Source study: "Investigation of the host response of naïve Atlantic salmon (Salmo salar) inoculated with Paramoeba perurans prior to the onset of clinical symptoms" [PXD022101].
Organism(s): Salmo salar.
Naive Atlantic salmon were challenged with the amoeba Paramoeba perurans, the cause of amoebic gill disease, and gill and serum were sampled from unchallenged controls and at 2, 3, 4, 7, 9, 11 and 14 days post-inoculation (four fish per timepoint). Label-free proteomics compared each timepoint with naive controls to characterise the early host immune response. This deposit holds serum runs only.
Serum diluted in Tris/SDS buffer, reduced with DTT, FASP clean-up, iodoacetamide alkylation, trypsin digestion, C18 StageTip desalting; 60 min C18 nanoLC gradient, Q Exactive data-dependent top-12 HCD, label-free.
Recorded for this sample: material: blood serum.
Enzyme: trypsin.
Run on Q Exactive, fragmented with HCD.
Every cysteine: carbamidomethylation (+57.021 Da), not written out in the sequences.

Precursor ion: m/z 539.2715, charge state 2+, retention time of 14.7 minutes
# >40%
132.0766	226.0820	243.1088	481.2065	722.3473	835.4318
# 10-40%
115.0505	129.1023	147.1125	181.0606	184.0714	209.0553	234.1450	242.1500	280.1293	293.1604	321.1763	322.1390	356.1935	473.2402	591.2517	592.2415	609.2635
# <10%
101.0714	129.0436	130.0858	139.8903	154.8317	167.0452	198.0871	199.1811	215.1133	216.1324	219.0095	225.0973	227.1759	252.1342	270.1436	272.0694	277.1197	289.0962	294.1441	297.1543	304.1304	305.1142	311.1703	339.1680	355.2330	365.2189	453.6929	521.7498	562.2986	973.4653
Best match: NQLLQCSSK (0.99)
Mods: only the fixed ones
Molecular formula: C43H76N14O16S
Theoretical neutral mass: 1076.5284 Da
Mass error: +0.0 ppm
Matched intensity: 65%
Bonds covered: 7 of 8
Residues the ladder does not order: N1-Q2
Annotation: {"b(2)": 243.1088, "b(2)-17": 226.0820, "y(6)": 722.3473, "y(7)": 835.4318, "y(4)": 481.2065, "y(5)": 609.2635, "y(5)-17": 592.2415, "b(3)": 356.1935, "y(2)": 234.1450, "internal-QL": 242.1500, "y(5)-18": 591.2517, "y(3)": 321.1763, "y(1)-18": 129.1023, "y(8)-18^2": 473.2402, "y(1)": 147.1125, "y(1)-17": 130.0858, "Imm-Q": 101.0714, "a(2)": 215.1133, "b(2)-18": 225.0973, "internal-LL-28": 199.1811, "internal-LL": 227.1759, "b(3)-17": 339.1680, "internal-QLL": 355.2330, "y(2)-18": 216.1324, "internal-QC": 289.0962}